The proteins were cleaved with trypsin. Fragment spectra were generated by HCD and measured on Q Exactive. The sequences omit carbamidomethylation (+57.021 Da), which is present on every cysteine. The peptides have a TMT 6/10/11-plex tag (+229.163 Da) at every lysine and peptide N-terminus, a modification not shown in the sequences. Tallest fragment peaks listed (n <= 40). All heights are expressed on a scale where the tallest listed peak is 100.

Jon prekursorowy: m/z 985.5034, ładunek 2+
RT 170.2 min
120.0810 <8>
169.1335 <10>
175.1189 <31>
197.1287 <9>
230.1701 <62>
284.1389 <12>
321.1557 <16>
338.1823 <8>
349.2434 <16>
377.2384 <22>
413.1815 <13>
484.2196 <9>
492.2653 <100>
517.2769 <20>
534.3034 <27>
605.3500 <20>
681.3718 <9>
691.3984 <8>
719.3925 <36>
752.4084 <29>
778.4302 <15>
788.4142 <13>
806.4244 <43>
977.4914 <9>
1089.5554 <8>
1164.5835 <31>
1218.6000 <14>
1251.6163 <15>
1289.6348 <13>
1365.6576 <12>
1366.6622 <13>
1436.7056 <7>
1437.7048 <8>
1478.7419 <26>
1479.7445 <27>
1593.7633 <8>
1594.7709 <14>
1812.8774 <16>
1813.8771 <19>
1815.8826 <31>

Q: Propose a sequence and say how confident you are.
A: FDLNSPWEAFPVYR, 99%

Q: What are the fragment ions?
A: 492.2653 = b2, 230.1701 = tag ion, 806.4244 = b5, 719.3925 = b4, 1164.5835 = y9, 175.1189 = y1, 752.4084 = y6, 534.3034 = y4, 1479.7445 = y12 isotope, 1478.7419 = y12, 377.2384 = b1, 517.2769 = y4-NH3, 605.3500 = b3, 349.2434 = a1, 321.1557 = y2-NH3, 1251.6163 = y10, 778.4302 = a5, 1218.6000 = b8, 1594.7709 = y13 isotope, 1289.6348 = b9, 413.1815 = internal PWE, 1366.6622 = y11 isotope, 788.4142 = b5-H2O, 284.1389 = internal PW, 1365.6576 = y11, 169.1335 = internal PV-CO, 197.1287 = internal PV, 681.3718 = y5, 484.2196 = internal PWEA, 120.0810 = immonium F, 1089.5554 = b7, 691.3984 = a4, 1593.7633 = y13, 338.1823 = y2, 1437.7048 = b10 isotope, 1436.7056 = b10

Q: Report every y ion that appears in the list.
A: y1, y2, y4, y5, y6, y9, y10, y11, y12 and y13.

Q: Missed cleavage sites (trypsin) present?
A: Missed sites: 0.

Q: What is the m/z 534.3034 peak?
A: The signal at m/z 534.3034 corresponds to y4, namely the last 4 residues (PVYR), charge 1+.